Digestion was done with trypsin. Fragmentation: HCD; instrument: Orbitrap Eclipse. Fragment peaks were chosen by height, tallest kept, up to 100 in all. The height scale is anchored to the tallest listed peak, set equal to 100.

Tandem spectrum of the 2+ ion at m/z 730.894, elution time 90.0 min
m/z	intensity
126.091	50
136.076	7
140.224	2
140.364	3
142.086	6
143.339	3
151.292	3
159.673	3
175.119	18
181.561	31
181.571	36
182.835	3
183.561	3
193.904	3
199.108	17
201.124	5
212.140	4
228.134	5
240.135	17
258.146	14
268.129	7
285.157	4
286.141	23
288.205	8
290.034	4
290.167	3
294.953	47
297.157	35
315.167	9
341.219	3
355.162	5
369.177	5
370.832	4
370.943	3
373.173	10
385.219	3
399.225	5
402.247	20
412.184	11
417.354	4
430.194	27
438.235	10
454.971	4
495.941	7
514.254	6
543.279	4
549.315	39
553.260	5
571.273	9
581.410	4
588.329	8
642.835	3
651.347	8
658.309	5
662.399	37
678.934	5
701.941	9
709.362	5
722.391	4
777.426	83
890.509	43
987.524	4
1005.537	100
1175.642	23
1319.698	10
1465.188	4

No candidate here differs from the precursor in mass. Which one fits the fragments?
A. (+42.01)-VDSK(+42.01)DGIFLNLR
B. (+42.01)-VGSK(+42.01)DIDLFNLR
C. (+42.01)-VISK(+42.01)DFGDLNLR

B

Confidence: 99%
Identified fragments: y_1+ at 175.119, y_2+ at 288.205, y_3+ at 402.247, y_4+ at 549.315, y_5+ at 662.399, y_6+ at 777.426, y_7+ at 890.509, y_8+ at 1005.537, y_9+ at 1175.642, y_9++ at 588.329, y_11+ at 1319.698, b_1+ at 142.086, b_2+ at 199.108, b_3+ at 286.141, b_5+ at 571.273, y_3-NH3+ at 385.219, y_8-H2O+ at 987.524, y_11-H2O++ at 651.347, b_3-H2O+ at 268.129, b_4-H2O+ at 438.235, b_5-H2O+ at 553.260, a_3+ at 258.146, a_5+ at 543.279, int NL at 228.134, int GSK(+42.01)-H2O at 297.157, int GSK(+42.01) at 315.167, int SK(+42.01)D-H2O at 355.162, int SK(+42.01)D at 373.173, int K(+42.01)DI at 399.225, int GSK(+42.01)D at 430.194, int K(+42.01)DID at 514.254, K(ac)-NH3 immonium at 126.091